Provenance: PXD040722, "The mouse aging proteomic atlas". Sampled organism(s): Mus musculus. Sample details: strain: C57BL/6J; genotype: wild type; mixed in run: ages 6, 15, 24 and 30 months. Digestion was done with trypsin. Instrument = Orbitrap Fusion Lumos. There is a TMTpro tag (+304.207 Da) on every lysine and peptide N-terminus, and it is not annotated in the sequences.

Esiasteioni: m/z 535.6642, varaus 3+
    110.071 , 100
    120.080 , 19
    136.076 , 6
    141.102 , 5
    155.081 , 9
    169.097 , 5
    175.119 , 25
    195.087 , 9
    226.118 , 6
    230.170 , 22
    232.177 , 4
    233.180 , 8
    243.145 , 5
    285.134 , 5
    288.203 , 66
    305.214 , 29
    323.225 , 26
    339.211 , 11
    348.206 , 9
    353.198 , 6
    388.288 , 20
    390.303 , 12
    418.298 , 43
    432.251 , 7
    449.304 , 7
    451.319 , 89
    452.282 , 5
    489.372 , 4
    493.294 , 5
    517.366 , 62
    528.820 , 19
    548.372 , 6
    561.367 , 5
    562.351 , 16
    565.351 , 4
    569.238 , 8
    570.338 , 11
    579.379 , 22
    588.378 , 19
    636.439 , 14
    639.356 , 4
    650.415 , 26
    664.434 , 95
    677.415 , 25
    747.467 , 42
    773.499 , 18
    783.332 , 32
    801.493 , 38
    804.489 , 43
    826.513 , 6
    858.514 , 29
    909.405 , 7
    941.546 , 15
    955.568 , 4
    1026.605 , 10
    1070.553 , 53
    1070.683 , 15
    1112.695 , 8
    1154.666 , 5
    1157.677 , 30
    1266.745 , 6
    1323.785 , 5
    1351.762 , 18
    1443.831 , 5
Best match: LVFHGPAQK
Certainty: secure
Molecular formula: C63[13C]14H123N15[15N]4O17
Monoisotopic mass: 1603.9695 Da
Precursor mass error: +0.8 ppm
Protein match: Broad substrate specificity ATP-binding cassette transporter ABCG2 (Abcg2, Q7TMS5)
Residues: 263-271
Observed mass: 1603.971 Da
Fragment matches:
    110.071 , 100 Imm-H
    120.080 , 19 Imm-F
    136.076 , 6 unknown
    141.102 , 5 internal-PA-CO
    155.081 , 9 internal-GP
    169.097 , 5 internal-PA
    175.119 , 25 unknown
    195.087 , 9 internal-HG
    226.118 , 6 internal-GPA
    230.170 , 22 unknown
    232.177 , 4 unknown
    233.180 , 8 unknown
    243.145 , 5 unknown
    285.134 , 5 internal-FH
    288.203 , 66 unknown
    305.214 , 29 cleaved tag
    323.225 , 26 unknown
    339.211 , 11 unknown
    348.206 , 9 unknown
    353.198 , 6 unknown
    388.288 , 20 unknown
    390.303 , 12 a1
    418.298 , 43 b1
    432.251 , 7 unknown
    449.304 , 7 unknown
    451.319 , 89 y1
    452.282 , 5 unknown
    489.372 , 4 a2
    493.294 , 5 unknown
    517.366 , 62 b2
    528.820 , 19 unknown
    548.372 , 6 unknown
    561.367 , 5 y2-H2O
    562.351 , 16 y2-NH3
    565.351 , 4 unknown
    569.238 , 8 unknown
    570.338 , 11 unknown
    579.379 , 22 y2
    588.378 , 19 unknown
    636.439 , 14 a3
    639.356 , 4 unknown
    650.415 , 26 y3
    664.434 , 95 b3
    677.415 , 25 unknown
    747.467 , 42 y4
    773.499 , 18 a4
    783.332 , 32 unknown
    801.493 , 38 b4
    804.489 , 43 y5
    826.513 , 6 unknown
    858.514 , 29 b5
    909.405 , 7 unknown
    941.546 , 15 y6
    955.568 , 4 b6
    1026.605 , 10 b7
    1070.553 , 53 unknown
    1070.683 , 15 unknown
    1112.695 , 8 unknown
    1154.666 , 5 b8
    1157.677 , 30 unknown
    1266.745 , 6 unknown
    1323.785 , 5 unknown
    1351.762 , 18 unknown
    1443.831 , 5 unknown